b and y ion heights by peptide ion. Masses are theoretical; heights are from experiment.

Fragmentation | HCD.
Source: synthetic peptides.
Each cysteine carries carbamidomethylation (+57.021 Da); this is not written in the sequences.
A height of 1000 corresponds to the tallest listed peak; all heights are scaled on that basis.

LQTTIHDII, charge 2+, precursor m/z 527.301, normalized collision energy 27
812.451 [1000] y7, 242.150 [670] b2, 405.211 [240] b7^2, 497.272 [220] y4
809.415 [190] b7, 461.753 [170] b8^2, 922.499 [160] b8, 132.102 [140] y1
711.404 [110] y6, 940.510 [80] y8, 343.198 [70] b3, 470.759 [70] y8^2
610.356 [70] y5, 245.186 [50] y2, 444.245 [50] b4, 694.388 [30] b6

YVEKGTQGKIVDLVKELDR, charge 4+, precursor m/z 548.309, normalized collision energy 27
643.365 [1000] y17^3, 543.811 [333] y9^2, 600.353 [333] y10^2, 660.367 [333] y5
676.388 [333] y18^3, 263.139 [222] b2, 436.764 [222] y7^2, 532.273 [222] y4
659.854 [222] b12^2, 175.119 [111] y1, 330.687 [111] y5^2, 557.653 [111] y15^3
716.396 [111] b13^2

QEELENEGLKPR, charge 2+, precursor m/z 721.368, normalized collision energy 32
272.172 [1000] y2, 813.458 [927] y7, 942.500 [902] y8, 570.372 [659] y5
1184.627 [634] y10, 1055.584 [512] y9, 400.267 [415] y3, 258.108 [317] b2
699.415 [317] y6, 387.151 [268] b3, 528.296 [195] y9^2, 592.817 [195] y10^2
175.119 [146] y1, 657.338 [146] y11^2, 471.754 [98] y8^2, 407.233 [73] y7^2
513.351 [73] y4, 1313.670 [73] y11, 500.235 [49] b4, 629.278 [49] b5

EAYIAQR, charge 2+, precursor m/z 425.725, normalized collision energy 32
374.215 [1000] y3, 487.299 [520] y4, 650.362 [400] y5, 175.119 [220] y1
303.178 [110] y2, 201.087 [90] b2, 721.399 [60] y6

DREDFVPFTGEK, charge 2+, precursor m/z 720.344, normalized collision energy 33
762.342 [1000] b6, 678.346 [780] y6, 662.830 [460] y11^2, 333.177 [370] y3
434.225 [360] y4, 516.205 [350] b4, 147.113 [320] y1, 663.273 [240] b5
1006.463 [220] b8, 1293.575 [200] b11, 1107.510 [110] b9, 1164.532 [110] b10
276.155 [100] y2, 924.483 [90] y8, 430.201 [60] b7^2, 581.293 [60] y5
401.178 [50] b3, 777.414 [50] y7, 272.135 [40] b2, 859.394 [40] b7
1039.510 [30] y9, 1168.552 [30] y10, 381.674 [20] b6^2, 554.259 [10] b9^2

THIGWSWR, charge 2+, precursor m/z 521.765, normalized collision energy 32
804.415 [1000] y6, 239.114 [910] b2, 691.331 [880] y5, 471.241 [240] y7^2
352.198 [220] b3, 175.119 [70] y1, 634.310 [70] y4, 448.230 [50] y3
361.198 [20] y2, 409.219 [20] b4

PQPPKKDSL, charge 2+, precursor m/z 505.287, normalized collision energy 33
784.456 [1000] y7, 226.119 [430] b2, 392.732 [140] y7^2, 687.404 [120] y6
462.256 [30] y4, 590.351 [20] y5, 219.134 [10] y2, 344.205 [10] y6^2
548.319 [10] b5

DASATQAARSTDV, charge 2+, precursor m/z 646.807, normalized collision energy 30
948.474 [1000] y9, 719.368 [800] y7, 847.427 [590] y8, 187.071 [470] b2
648.331 [460] y6, 577.294 [380] y5, 274.103 [330] b3, 233.113 [280] y2
345.140 [230] b4, 1019.512 [220] y10, 1106.544 [190] y11, 1060.502 [180] b11
1175.529 [170] b12, 872.422 [150] b9, 118.086 [100] y1

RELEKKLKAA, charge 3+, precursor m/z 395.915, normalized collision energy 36
528.278 [1000] b4, 286.151 [870] b2, 399.235 [740] b3, 656.373 [600] b5
289.187 [400] y3, 161.092 [330] y2, 530.366 [280] y5, 784.468 [280] b6
402.271 [230] y4, 392.737 [210] b6^2, 449.279 [210] b7^2, 897.552 [110] b7
513.327 [100] b8^2, 329.734 [70] y6^2, 265.687 [40] y5^2, 548.846 [40] b9^2
658.461 [40] y6